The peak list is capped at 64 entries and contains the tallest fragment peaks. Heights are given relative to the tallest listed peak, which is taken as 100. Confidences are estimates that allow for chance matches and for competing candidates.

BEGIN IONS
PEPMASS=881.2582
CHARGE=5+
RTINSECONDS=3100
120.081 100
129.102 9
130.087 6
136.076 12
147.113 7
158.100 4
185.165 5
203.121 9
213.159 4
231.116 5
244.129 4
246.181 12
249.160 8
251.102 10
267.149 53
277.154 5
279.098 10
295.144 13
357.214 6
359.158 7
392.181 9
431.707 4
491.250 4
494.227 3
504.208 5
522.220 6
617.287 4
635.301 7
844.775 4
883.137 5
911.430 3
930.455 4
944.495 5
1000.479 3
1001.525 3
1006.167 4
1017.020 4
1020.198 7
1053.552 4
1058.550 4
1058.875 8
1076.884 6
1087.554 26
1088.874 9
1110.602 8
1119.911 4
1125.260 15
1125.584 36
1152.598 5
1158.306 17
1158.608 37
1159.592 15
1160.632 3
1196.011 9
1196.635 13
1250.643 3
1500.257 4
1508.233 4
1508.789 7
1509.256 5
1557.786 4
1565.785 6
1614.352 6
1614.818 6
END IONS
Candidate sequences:
- FFSGVDYIVISDNLWISQRKPAITYGTRGNSYFMVEVK via the M+1 peak (fairly confident, 85%)
Modifications: none
Chemical formula: C204H306N50O57S
Calculated mass: 4400.2304 Da
Bond coverage: 11 of 37
Organism: Homo sapiens
Measured neutral mass: 4401.255 Da (M+1 peak)
Marked peaks: imm. F 120.081; y1-H2O 129.102; y1-NH3 130.087; imm. Y 136.076; y1 147.113; int. IV-CO 185.165; int. MV-CO 203.121; int. IV 213.159; int. MV 231.116; int. SGV 244.129; y2 246.181; int. YI-CO 249.160; int. SY 251.102; a2 267.149; int. YI 277.154; int. DY 279.098; b2 295.144; y3-H2O 357.214; int. SGVD 359.158; int. DYI 392.181; int. VDYI 491.250; y22+++ 844.775; b8-H2O 911.430; y24+++ 944.495; y18++ 1017.020; y26+++ 1020.198; y27+++ 1058.550; y27+++ isotope 1058.875; b28+++ 1076.884; y28+++ 1087.554; y29+++ 1125.260; b28++ 1614.818

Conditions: The sample comes from Homo sapiens. The digest was prepared with trypsin. Spectra were acquired by HCD fragmentation.